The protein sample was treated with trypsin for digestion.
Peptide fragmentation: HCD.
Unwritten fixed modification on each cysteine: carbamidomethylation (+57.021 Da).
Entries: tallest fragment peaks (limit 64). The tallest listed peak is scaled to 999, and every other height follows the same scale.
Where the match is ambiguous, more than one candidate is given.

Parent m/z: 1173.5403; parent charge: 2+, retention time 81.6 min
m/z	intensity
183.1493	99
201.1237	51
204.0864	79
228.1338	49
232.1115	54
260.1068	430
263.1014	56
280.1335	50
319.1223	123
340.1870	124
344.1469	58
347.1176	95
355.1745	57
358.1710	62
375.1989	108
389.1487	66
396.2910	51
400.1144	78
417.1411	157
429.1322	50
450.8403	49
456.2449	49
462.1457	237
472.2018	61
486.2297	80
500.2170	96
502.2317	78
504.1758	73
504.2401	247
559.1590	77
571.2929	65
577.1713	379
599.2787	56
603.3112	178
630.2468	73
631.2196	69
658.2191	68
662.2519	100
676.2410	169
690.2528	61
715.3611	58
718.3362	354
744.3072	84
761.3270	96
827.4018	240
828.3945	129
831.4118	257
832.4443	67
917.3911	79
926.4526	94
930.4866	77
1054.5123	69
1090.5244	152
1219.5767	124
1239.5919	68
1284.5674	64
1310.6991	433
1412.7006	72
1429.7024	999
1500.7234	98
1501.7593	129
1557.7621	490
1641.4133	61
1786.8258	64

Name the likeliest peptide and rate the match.
VCWDDIGAPLECVLDVENNK (prob. 99%)

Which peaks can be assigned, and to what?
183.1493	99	n/a
201.1237	51	n/a
204.0864	79	n/a
228.1338	49	n/a
232.1115	54	a2
260.1068	430	b2
263.1014	56	n/a
280.1335	50	n/a
319.1223	123	int. CW-CO
340.1870	124	int. PLE
344.1469	58	int. DDI
347.1176	95	int. CW
355.1745	57	n/a
358.1710	62	y3-NH3
375.1989	108	y3
389.1487	66	int. ECV
396.2910	51	n/a
400.1144	78	n/a
417.1411	157	int. WDD
429.1322	50	n/a
450.8403	49	n/a
456.2449	49	n/a
462.1457	237	int. CWD
472.2018	61	n/a
486.2297	80	y4-H2O
500.2170	96	int. PLEC
502.2317	78	int. LECV
504.1758	73	n/a
504.2401	247	y4
559.1590	77	n/a
571.2929	65	n/a
577.1713	379	int. CWDD
599.2787	56	n/a
603.3112	178	y5
630.2468	73	n/a
631.2196	69	n/a
658.2191	68	b5-H2O
662.2519	100	n/a
676.2410	169	b5
690.2528	61	n/a
715.3611	58	y12(2+)
718.3362	354	y6
744.3072	84	n/a
761.3270	96	n/a
827.4018	240	y15-NH3(2+)
828.3945	129	n/a
831.4118	257	y7
832.4443	67	n/a
917.3911	79	b8
926.4526	94	n/a
930.4866	77	y8
1054.5123	69	n/a
1090.5244	152	y9
1219.5767	124	y10
1239.5919	68	n/a
1284.5674	64	n/a
1310.6991	433	n/a
1412.7006	72	n/a
1429.7024	999	y12
1500.7234	98	y13
1501.7593	129	n/a
1557.7621	490	y14
1641.4133	61	n/a
1786.8258	64	n/a

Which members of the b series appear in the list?
b2, b5 and b8.

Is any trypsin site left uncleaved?
No.

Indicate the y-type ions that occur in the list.
y3, y4, y5, y6, y7, y8, y9, y10, y12, y13 and y14.

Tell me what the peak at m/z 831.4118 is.
The m/z 831.4118 peak is y7, meaning the last 7 residues (LDVENNK), charge 1+.